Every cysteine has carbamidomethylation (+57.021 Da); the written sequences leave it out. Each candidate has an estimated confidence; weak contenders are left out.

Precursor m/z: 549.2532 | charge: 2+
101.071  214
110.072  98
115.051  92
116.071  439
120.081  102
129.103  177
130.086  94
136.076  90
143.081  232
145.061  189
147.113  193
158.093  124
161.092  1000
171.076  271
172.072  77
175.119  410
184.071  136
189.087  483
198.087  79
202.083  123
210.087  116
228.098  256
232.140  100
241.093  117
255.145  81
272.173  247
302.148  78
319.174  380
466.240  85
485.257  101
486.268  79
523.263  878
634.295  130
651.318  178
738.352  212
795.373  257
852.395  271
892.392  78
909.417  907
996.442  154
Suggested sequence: TSGGGSQGFSGR, probability 0.99
Mods: none
Theoretical neutral mass: 1096.4897 Da
Precursor error: +1.9 ppm
Matched intensity: 77%
Cleavages seen: 11 of 11
Observed mass: 1096.492 Da
Residues the ladder does not order: none
Labelled peaks: 161.092 a(2) | 909.417 y(10) | 523.263 y(5) | 189.087 b(2) | 175.119 y(1) | 319.174 y(3) | 852.395 y(9) | 171.076 b(2)-H2O | 795.373 y(8) | 228.098 b(3)-H2O | 101.071 imm Q | 738.352 y(7) | 145.061 internal-SG | 651.318 y(6) | 996.442 y(11) | 184.071 internal-SGG-H2O | 634.295 y(6)-NH3 | 158.093 y(1)-NH3 | 202.083 internal-SGG | 120.081 imm F | 232.140 y(2) | 115.051 internal-GG | 466.240 y(4) | 302.148 y(3)-NH3 | 892.392 y(10)-NH3 | 172.072 internal-GGG

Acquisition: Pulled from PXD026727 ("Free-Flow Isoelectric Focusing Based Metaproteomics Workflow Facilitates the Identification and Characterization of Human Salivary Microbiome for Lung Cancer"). The protease used was trypsin. Spectra were acquired by HCD fragmentation; the instrument was Q Exactive Plus.